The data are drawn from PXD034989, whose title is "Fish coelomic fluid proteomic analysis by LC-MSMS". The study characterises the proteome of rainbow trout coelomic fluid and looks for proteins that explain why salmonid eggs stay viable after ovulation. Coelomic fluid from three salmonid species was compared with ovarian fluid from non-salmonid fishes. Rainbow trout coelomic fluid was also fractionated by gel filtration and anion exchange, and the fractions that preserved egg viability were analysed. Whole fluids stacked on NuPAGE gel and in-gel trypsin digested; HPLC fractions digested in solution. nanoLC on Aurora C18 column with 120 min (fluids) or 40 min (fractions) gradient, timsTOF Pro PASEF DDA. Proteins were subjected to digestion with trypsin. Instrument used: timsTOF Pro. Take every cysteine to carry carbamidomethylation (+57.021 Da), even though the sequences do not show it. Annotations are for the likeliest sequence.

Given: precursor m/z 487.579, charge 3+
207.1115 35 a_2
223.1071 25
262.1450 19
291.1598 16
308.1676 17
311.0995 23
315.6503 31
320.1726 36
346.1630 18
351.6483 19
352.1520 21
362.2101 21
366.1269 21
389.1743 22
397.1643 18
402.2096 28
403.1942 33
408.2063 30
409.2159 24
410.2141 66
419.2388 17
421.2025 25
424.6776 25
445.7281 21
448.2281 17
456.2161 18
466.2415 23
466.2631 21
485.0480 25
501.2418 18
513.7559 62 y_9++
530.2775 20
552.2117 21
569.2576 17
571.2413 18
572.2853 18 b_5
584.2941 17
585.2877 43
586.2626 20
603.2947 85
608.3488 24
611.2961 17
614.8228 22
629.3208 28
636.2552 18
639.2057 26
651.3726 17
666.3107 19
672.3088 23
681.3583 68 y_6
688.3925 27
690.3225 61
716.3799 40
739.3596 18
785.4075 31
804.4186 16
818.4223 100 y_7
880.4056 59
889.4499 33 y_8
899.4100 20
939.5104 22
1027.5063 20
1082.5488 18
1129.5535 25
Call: AYSIHAHGLSYNK
Confidence: fairly confident, 90%
Bonds covered: 4 of 12 | Order not fixed by the main ion series: A1-I4, G8-K13